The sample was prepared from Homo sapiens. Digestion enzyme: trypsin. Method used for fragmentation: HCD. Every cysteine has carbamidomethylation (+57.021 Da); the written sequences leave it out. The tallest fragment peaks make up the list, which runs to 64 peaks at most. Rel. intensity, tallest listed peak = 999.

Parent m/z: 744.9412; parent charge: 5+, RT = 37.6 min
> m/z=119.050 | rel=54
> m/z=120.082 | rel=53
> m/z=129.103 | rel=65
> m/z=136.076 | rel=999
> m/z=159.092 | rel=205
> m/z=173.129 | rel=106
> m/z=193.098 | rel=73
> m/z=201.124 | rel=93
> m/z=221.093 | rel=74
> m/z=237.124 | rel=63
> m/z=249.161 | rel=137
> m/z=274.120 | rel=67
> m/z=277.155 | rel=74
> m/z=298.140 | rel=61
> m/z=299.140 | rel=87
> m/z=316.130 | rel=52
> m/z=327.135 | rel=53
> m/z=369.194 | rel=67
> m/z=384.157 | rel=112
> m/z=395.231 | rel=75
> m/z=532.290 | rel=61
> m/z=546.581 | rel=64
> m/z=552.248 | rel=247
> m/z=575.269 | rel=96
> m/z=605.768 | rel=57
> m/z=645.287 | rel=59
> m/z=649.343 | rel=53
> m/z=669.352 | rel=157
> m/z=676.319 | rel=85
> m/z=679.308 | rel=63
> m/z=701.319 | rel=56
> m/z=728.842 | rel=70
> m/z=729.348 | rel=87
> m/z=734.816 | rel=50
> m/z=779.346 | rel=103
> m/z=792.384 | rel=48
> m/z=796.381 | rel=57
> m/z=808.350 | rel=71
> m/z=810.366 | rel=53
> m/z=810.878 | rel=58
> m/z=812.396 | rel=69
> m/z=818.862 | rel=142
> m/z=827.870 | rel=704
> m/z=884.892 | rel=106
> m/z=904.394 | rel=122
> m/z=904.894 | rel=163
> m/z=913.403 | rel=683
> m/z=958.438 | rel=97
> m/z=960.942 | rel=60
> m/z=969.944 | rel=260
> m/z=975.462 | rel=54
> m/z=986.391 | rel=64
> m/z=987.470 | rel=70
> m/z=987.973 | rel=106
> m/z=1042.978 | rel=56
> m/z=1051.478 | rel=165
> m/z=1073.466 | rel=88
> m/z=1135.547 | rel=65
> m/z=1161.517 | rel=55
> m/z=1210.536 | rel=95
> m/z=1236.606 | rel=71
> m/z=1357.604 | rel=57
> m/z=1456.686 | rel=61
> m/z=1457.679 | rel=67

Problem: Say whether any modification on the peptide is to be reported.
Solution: Modifications to report: none.

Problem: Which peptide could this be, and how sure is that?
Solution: ISWEEYKQATYGYYLGNPAEFHDSSDHHTFK
ID confidence: 99%

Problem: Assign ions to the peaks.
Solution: immonium F at 120.082; y1-H2O at 129.103; immonium Y at 136.076; immonium W at 159.092; a2 at 173.129; int(YG-CO) at 193.098; b2 at 201.124; int(YG) at 221.093; int(SW) at 274.120; y2-NH3 at 277.155; int(PAE) at 298.140; int(YY-CO) at 299.140; int(WE) at 316.130; int(YY) at 327.135; b3-H2O at 369.194; int(YGY) at 384.157; y3 at 395.231; y4 at 532.290; y14+++ at 552.248; y10++ at 605.768; b5 at 645.287; y5 at 669.352; y11++ at 679.308; y18+++ at 701.319; b12++ at 728.842; b12++ iso1 at 729.348; y12-H2O++ at 734.816; y13++ at 779.346; b6 at 808.350; b13++ at 810.366; y14-H2O++ at 818.862; y14++ at 827.870; y15++ at 884.892; y16-H2O++ at 904.394; y16-NH3++ at 904.894; y16++ at 913.403; y8 at 958.438; y17-H2O++ at 960.942; y17++ at 969.944; y18-NH3++ at 1042.978; y18++ at 1051.478; y9 at 1073.466; b9 at 1135.547; y20++ at 1161.517; y10 at 1210.536; b10 at 1236.606; y11 at 1357.604; b12 at 1456.686; b12 iso1 at 1457.679